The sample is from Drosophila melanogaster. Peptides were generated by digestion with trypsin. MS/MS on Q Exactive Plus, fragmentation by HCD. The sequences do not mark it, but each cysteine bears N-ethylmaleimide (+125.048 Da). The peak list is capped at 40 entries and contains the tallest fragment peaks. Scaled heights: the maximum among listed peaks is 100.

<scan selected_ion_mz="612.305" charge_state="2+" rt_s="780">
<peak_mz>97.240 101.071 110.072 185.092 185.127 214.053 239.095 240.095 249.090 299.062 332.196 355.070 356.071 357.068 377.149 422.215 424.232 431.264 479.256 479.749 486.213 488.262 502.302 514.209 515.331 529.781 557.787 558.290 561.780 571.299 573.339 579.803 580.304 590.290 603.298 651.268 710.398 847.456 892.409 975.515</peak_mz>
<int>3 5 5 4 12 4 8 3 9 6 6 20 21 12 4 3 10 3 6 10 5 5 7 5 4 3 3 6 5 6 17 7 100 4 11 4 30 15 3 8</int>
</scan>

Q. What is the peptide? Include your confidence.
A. TM[Oxidation]QHHAAVFR[Label:13C(6)15N(4)], probability 99%

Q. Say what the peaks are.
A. y1 = 185.13; y2 = 332.20; y3 = 431.26; y4 = 502.30; y5 = 573.34; y6 = 710.40; y7 = 847.46; y7^2 = 424.23; y8 = 975.52; y8^2 = 488.26; y9^2 = 561.78; b2 = 249.09; b3 = 377.15; b4 = 514.21; b5 = 651.27; b8 = 892.41; y8-17^2 = 479.75; y9-64^2 = 529.78; b2-64 = 185.09; a4 = 486.21; precursor-64^2 = 580.30; precursor-18^2 = 603.30; imm(Q) = 101.07; imm(H) = 110.07

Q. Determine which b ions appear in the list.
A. b2, b3, b4, b5 and b8.

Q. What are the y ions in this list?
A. y1, y2, y3, y4, y5, y6, y7, y8 and y9.